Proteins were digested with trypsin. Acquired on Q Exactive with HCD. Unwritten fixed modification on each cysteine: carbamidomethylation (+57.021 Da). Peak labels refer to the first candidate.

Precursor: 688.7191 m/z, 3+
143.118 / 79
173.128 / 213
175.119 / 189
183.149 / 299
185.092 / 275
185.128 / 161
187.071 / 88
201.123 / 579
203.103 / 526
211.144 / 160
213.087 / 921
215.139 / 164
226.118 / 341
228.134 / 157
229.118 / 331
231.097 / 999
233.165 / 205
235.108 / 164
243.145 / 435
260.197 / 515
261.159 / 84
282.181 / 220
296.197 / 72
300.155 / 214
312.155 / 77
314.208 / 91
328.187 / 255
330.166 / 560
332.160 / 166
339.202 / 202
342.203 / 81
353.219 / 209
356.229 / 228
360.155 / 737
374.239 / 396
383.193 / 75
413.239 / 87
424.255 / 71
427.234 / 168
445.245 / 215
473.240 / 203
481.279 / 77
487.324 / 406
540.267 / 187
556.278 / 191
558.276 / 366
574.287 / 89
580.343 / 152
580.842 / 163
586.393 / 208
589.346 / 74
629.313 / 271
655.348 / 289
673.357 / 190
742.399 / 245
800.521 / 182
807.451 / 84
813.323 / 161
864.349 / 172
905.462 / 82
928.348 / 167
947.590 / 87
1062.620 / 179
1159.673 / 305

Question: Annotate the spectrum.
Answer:
int TV-CO 173.128
int IA 185.128
int TV 201.123
a2 203.103
b2-H2O 213.087
int IT 215.139
int LN 228.134
int Q(+0.98)V 229.118
b2 231.097
int FI-CO 233.165
int AY 235.108
int NK 243.145
y2 260.197
int FI 261.159
int ITV-H2O 296.197
int DIA 300.155
b3-H2O 312.155
int ITV 314.208
int VLD 328.187
b3 330.166
int AYP 332.160
int Q(+0.98)VL 342.203
y3-H2O 356.229
int PDF 360.155
y3 374.239
int LDIA 413.239
int IAYP 445.245
int PDFI 473.240
y4 487.324
b5-H2O 540.267
b5 558.276
int PDFIT 574.287
y10 2+ 580.343
y10 2+ 13C 580.842
y5 586.393
int PDFITV 673.357
b7 742.399
y7 800.521
b8 905.462
y8 947.590
y9 1062.620
y10 1159.673

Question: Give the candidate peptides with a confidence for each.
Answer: TQ(+0.98)VLDIAYPDFITVLNKL [98%]

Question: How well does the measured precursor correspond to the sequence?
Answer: The calculated m/z is 688.7136, so the error is +7.9 ppm.

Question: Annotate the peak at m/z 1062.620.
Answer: m/z 1062.620 = y9; the last 9 residues (DFITVLNKL), charge 1+.

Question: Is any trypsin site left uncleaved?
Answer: Total missed: 1 (after K17).